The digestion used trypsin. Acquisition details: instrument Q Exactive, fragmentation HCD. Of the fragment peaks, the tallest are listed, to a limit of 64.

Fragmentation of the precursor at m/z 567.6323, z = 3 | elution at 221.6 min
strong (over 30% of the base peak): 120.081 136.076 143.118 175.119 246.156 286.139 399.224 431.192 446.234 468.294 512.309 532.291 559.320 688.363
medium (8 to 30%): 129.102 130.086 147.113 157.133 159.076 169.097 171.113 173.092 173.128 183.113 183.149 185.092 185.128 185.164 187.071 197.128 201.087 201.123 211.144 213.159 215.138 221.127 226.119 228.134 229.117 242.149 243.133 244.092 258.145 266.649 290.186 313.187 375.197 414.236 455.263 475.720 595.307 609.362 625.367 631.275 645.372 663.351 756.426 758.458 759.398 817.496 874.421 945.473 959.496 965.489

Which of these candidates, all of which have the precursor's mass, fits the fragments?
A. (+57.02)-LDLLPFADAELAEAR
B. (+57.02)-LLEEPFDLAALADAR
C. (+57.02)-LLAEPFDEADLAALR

A

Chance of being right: 90%
Identified fragments:
imm F: 120.081
a1: 143.118
int. LA-CO: 157.133
int. AD-CO: 159.076
b1: 171.113
int. AE-CO: 173.092
y1: 175.119
int. LP-CO: 183.149
int. LA: 185.128
int. AD: 187.071
int. AE: 201.087
int. DL-CO: 201.123
int. LP: 211.144
int. EL-CO: 215.138
int. DL: 229.117
int. EL: 243.133
y2: 246.156
a2: 258.145
b2: 286.139
y3: 375.197
b3: 399.224
int. PFAD: 431.192
y4: 446.234
b4: 512.309
y5: 559.320
b5: 609.362
int. PFADAE: 631.275
y6: 688.363
b6: 756.426
y7: 759.398
y8: 874.421
y9: 945.473